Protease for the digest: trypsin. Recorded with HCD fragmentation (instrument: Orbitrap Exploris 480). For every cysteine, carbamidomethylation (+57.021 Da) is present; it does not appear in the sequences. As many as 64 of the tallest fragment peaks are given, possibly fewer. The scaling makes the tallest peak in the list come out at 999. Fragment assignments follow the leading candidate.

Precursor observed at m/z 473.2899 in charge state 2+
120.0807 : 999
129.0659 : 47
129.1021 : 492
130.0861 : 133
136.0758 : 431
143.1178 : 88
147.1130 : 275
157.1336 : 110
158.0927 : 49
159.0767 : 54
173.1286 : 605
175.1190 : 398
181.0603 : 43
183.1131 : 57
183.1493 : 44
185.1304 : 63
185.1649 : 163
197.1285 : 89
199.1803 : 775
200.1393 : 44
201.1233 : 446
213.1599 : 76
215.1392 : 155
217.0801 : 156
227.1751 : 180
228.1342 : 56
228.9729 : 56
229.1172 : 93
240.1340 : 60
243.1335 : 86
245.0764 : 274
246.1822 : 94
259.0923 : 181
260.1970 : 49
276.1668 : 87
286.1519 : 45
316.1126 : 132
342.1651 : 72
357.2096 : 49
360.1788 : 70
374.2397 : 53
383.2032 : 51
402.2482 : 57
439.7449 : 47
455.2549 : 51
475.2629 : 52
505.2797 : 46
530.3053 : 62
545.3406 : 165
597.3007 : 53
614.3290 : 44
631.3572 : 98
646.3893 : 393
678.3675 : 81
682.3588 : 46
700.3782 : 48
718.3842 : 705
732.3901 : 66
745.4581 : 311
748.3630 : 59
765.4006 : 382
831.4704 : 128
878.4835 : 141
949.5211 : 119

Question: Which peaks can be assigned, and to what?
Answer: 175.1190 is y1, 545.3406 is y5, 646.3893 is y6, 745.4581 is y7, 201.1233 is b2, 158.0927 is y1-NH3, 183.1131 is b2-H2O, 173.1286 is a2

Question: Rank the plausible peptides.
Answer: SLVTSALVR
Chance of being right: 95%

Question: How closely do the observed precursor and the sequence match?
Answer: We calculate m/z 473.2900, so the error is -0.2 ppm.

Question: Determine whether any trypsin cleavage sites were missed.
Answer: No.

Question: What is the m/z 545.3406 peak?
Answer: m/z 545.3406 is identified as y5, representing the last 5 residues (SALVR), charge 1+.

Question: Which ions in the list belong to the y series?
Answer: y1, y5, y6 and y7.